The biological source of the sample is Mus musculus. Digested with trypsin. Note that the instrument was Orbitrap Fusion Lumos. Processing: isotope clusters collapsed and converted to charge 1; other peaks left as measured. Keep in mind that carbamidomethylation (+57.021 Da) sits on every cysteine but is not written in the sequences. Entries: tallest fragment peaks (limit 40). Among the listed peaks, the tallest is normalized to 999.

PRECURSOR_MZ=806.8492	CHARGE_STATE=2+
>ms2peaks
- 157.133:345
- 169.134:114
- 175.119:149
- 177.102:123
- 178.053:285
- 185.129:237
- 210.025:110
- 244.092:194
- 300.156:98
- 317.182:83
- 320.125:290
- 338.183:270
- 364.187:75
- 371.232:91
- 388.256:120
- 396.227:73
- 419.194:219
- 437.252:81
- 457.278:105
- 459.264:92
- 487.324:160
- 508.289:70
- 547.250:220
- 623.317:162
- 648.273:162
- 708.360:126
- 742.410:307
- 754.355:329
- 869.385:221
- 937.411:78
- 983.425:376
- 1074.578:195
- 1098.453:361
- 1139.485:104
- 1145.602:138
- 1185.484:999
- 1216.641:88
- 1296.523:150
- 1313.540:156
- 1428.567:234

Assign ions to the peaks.
a2 157.133, y1 175.119, b2 185.129, DQ internal 244.092, b3 300.156, y2 338.183, y3 437.252, y4 508.289, y5 623.317, y11-H2O 2+ 648.273, y6 754.355, y7 869.385, y8 983.425, y9 1098.453, y10 1185.484, y11-NH3 1296.523, y11 1313.540, y12 1428.567

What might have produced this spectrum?
1. ALDQSDNDMS[Formyl]AVYR (prob. 90%)